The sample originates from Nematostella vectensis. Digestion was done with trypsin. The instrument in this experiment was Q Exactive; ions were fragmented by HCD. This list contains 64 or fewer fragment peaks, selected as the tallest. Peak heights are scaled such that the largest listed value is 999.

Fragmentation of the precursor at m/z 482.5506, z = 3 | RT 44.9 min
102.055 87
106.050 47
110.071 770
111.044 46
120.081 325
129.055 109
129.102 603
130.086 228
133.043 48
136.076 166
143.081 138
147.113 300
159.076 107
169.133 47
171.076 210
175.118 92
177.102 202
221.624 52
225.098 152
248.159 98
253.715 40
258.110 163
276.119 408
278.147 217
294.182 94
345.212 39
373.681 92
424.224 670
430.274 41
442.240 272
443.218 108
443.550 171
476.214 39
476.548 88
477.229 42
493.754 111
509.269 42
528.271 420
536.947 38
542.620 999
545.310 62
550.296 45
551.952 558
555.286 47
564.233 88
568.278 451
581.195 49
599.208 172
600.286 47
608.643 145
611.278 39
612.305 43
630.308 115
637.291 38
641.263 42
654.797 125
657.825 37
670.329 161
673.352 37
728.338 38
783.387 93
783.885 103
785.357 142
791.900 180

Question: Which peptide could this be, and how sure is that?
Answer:
- HSSDGDWRGEATK 99%

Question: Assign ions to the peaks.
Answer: E immonium = 102.055 | H immonium = 110.071 | y_1-H2O = 129.102 | y_1-NH3 = 130.086 | y_1 = 147.113 | b_2 = 225.098 | y_2 = 248.159 | int GEA = 258.110 | y_7++ = 424.224 | precursor-H2O+++ = 476.548 | b_10++ = 564.233 | b_6-H2O = 581.195 | b_6 = 599.208 | y_11++ = 611.278 | b_12-H2O++ = 641.263 | y_12++ = 654.797

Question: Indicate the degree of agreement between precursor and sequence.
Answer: theoretical_mz=482.5516; error=-2.2 ppm.

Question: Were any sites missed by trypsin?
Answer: Yes; the enzyme missed 1, after R8.

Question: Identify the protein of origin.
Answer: Dynein axonemal light chain 1 (NEMVEDRAFT_v1g199963, A7RP35), residues 156 to 168.